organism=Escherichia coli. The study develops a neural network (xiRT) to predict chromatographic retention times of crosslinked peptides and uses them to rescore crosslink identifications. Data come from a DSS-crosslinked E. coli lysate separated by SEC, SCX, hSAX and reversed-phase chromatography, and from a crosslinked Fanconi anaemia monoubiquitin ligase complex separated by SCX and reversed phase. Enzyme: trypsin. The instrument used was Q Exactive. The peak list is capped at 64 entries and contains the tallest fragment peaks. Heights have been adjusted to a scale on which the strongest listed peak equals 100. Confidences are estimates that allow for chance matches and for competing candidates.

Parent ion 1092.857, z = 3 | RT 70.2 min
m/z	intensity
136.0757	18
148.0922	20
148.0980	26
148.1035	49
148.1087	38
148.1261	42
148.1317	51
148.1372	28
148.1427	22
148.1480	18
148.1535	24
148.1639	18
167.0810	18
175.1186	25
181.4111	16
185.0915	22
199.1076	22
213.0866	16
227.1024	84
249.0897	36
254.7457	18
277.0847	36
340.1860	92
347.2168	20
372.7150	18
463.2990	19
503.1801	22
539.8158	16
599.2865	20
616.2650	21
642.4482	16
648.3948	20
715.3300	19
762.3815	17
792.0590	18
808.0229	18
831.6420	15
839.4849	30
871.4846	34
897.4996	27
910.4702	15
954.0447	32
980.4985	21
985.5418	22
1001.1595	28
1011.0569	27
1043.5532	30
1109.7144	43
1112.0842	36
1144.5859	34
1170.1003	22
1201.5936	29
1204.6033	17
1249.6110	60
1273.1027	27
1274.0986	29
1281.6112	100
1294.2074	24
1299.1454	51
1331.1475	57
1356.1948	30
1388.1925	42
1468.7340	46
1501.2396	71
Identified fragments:
mz,ion
175.1186,y1
463.2990,y8++
1109.7144,y10
648.3948,y12++
871.4846,y16++
985.5418,y18++
1201.5936,y22++
1281.6112,y23++
1331.1475,y24++
277.0847,b2
503.1801,b4
616.2650,b5
715.3300,b6
839.4849,y16-CH4SO++
1249.6110,y23-CH4SO++
1273.1027,y23-NH3++
1299.1454,y24-CH4SO++
213.0866,b2-CH4SO
249.0897,a2
340.1860,internal PEL
599.2865,internal PELVC(+57.02)
Rank 1: M(+15.99)EPELVC(+57.02)DSDDLDALM(+15.99)DADALVITLPARR, good, 90%
Mods: oxidation on M1, carbamidomethylation on C7 and oxidation on M16; Bonds covered: 11 of 28; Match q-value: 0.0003; Source protein: Protein YeeZ (yeeZ, P0AD13); Location: 52-80; Protein's organism: Escherichia coli; Measured neutral mass: 3275.549 Da; Order not fixed by the main ion series: M1-E2, P3-E4, D8-D11, L12-D13, A14-D17, A18-D19, A20-L21, V22-R28